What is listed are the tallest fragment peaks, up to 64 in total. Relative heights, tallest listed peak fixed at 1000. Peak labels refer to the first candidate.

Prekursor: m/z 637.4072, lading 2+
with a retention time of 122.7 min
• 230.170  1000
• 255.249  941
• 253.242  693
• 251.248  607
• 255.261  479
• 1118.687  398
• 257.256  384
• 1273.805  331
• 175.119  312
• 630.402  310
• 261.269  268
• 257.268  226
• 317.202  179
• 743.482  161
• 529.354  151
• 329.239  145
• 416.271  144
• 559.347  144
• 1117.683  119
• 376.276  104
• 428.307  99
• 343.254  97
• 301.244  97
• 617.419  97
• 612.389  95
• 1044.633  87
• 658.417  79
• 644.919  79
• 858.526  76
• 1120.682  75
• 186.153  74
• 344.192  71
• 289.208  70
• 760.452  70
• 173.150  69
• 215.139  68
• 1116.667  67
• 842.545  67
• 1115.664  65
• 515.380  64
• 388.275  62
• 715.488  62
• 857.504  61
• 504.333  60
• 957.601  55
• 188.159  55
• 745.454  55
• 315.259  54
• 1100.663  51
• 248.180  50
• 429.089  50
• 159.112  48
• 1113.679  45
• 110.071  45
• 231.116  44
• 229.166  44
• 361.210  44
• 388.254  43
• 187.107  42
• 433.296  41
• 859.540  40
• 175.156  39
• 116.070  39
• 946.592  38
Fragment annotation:
mz,ion
175.119,y1 +R
745.454,y7
858.526,y8 +I
957.601,y9 +V
317.202,b1 +[+229.1629]-S
416.271,b2 +V
529.354,b3 +I
630.402,b4 +T
743.482,b5 +I
842.545,b6 +V
344.192,y3-NH3
612.389,b4-H2O
289.208,a1
388.275,a2
715.488,a5
1273.805,parent
230.170,cleaved tag
Proposed sequence: [+229.1629]-SVITIVASVR, near certain, 99%
Mods: a TMT 6/10/11-plex tag on the N-terminus; Chemical formula: C54[13C]4H105N14[15N]O16; Mass error: +2.4 ppm; Share of listed intensity explained: 33%; Cleavages seen: 7 of 9; Source protein: Formiminotransferase cyclodeaminase N-terminal like 1 (A0A3Q2CLC2); Species: Cyprinodon variegatus; Observed mass: 1272.800 Da; Residues whose order the peaks leave open: A7-V9

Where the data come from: Species of origin: Cyprinodon variegatus. Sample conditions: run type: fraction series; material: liver; sex: male; TMT mix: 5 ethinyl estradiol 100 ng/L pools and 5 solvent control (DMSO) pools; time: 7 days exposure. Protein cleavage by trypsin. Measured on LTQ Orbitrap Elite.